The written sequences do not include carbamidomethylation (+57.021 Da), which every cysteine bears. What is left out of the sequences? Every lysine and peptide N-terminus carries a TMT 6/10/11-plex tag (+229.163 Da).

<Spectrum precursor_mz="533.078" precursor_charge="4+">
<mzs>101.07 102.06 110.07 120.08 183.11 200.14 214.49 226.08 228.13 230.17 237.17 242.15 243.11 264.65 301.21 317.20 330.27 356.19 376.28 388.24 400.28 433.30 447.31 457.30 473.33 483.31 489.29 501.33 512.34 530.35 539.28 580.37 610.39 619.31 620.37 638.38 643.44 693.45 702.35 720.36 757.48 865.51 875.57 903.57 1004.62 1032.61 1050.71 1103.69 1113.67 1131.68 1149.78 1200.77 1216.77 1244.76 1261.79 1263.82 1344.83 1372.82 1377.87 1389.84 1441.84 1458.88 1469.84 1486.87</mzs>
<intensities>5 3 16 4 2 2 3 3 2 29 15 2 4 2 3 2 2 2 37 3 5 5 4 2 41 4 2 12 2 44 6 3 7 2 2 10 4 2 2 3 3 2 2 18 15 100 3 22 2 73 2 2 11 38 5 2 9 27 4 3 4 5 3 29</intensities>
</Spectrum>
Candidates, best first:
1. SATGKEVLQNLGPK [firm]
Mods: only the fixed ones
Theoretical neutral mass: 2128.2824 Da
Protein's organism: Homo sapiens
Observed mass: 2128.283 Da
Order taken from the database: G4-K5
Interpreted peaks: imm(Q) = 101.07, imm(E) = 102.06, internal NL-28 = 200.14, internal NL = 228.13, cleaved tag = 230.17, y2(2+) = 237.17, internal LQ = 242.15, internal QN = 243.11, b1 = 317.20, internal LQN = 356.19, y1 = 376.28, b2 = 388.24, y2 = 473.33, b3 = 489.29, y3-18 = 512.34, y3 = 530.35, y4 = 643.44, y5 = 757.48, a5 = 875.57, b5 = 903.57, a6 = 1004.62, b6 = 1032.61, a7 = 1103.69, b7-18 = 1113.67, b7 = 1131.68, a8 = 1216.77, b8 = 1244.76, a9 = 1344.83, b9 = 1372.82, a10 = 1458.88, b10-17 = 1469.84, b10 = 1486.87

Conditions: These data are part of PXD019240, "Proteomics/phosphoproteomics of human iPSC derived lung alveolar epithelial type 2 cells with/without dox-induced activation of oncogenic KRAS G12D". Species: Homo sapiens. Recorded for this sample: strain: iPSC line with NKX2-1 GFP and SFTPC tdTomato reporters; material: iPSC-derived alveolar epithelial type 2 cells; genotype: doxycycline-inducible KRAS G12D in AAVS1; extract: whole proteome; tmt mix: doxycycline vs vehicle. Digestion protease: trypsin. Instrument used: Q Exactive HF-X. Note that fragments of known charge are reported as if singly charged.